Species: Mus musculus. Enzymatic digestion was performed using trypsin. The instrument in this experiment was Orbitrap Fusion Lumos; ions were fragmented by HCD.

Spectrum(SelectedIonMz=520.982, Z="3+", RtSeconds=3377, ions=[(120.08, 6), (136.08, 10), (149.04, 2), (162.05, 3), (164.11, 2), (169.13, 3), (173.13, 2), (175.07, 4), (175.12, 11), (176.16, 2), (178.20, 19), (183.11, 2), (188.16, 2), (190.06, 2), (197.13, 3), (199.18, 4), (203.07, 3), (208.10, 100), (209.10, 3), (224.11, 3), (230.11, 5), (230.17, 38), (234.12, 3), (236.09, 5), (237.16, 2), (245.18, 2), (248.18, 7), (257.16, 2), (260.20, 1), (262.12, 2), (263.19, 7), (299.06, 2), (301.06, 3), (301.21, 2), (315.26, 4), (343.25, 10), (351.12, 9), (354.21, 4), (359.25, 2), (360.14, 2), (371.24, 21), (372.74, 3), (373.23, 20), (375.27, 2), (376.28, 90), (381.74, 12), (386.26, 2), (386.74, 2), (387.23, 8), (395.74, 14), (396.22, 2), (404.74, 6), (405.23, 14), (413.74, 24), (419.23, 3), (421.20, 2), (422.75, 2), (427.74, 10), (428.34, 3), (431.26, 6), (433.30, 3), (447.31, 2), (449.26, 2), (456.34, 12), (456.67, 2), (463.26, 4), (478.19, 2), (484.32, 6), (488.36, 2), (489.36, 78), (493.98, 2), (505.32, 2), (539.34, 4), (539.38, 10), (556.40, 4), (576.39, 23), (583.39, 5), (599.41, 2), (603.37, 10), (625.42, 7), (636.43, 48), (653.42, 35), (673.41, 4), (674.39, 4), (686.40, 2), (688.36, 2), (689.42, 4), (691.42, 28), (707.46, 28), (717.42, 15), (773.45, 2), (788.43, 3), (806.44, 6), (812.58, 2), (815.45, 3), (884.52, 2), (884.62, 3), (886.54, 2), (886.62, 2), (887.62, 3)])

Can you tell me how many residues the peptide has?
Number of residues: 9.

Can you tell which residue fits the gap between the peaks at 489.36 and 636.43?
Observed difference: 147.07. Matching residue: phenylalanine (F). Residue mass: 147.07.

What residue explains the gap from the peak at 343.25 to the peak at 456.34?
For a gap of 113.09, the match is leucine or isoleucine (L/I), with residue mass 113.08.

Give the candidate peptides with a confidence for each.
* (tmt)-LLM(ox)NHAFIK(tmt) (very high)

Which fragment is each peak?
376.28 -> y1, 489.36 -> y2, 245.18 -> y2 2+, 636.43 -> y3, 707.46 -> y4, 343.25 -> b1, 456.34 -> b2, 603.37 -> b3, 717.42 -> b4, 427.74 -> b5 2+, 463.26 -> b6 2+, 359.25 -> y1-NH3, 539.38 -> b3-CH4SO, 653.42 -> b4-CH4SO, 419.23 -> b5-NH3 2+, 315.26 -> a1, 428.34 -> a2, 689.42 -> a4, 120.08 -> imm. F, 230.17 -> tag ion

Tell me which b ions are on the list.
b1, b2, b3, b4, b5 and b6.